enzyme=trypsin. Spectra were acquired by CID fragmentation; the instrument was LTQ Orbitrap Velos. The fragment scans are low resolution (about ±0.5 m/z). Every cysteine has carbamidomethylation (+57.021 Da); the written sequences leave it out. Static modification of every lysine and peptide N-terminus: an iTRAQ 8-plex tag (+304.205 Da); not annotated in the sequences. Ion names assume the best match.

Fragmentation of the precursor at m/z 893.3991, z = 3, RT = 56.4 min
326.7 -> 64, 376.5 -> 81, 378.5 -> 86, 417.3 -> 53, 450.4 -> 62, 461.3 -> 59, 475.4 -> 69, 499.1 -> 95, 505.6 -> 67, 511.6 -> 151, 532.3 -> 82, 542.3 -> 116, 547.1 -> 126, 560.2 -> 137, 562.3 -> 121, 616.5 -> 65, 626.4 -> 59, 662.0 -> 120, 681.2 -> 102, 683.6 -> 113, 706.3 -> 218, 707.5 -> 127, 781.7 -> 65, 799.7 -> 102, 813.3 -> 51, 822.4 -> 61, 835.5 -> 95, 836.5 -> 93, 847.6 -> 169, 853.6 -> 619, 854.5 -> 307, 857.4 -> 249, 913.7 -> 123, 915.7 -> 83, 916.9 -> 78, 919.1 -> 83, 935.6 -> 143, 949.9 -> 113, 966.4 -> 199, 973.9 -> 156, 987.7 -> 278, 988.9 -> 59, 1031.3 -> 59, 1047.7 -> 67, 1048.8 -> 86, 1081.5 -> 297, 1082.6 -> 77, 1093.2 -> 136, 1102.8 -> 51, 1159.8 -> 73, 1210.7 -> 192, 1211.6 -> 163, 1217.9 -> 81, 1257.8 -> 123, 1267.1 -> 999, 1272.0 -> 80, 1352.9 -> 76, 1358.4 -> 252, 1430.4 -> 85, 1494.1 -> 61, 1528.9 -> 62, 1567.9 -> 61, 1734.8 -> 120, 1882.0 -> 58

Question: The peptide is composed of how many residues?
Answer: Peptide length = 20 residues.

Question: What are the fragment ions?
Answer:
* 706.3 = y6
* 853.6 = y7
* 966.4 = y8
* 1081.5 = y9
* 1102.8 = y18^2
* 376.5 = b1
* 475.4 = b2
* 683.6 = b4
* 547.1 = b7^2
* 799.7 = b11^2
* 857.4 = b12^2
* 913.7 = b13^2
* 1159.8 = b17^2
* 1267.1 = b19^2
* 835.5 = y7-H2O
* 1093.2 = b16-H2O^2
* 1257.8 = b19-H2O^2
* 707.5 = y6 M+1
* 854.5 = y7 M+1
* 1082.6 = y9 M+1

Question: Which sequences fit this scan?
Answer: AVHADFFNDFEDLFDDDDVQ - 0.99

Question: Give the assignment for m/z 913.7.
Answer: It is b13^2 at m/z 913.7: the first 13 residues (AVHADFFNDFEDL), charge 2+.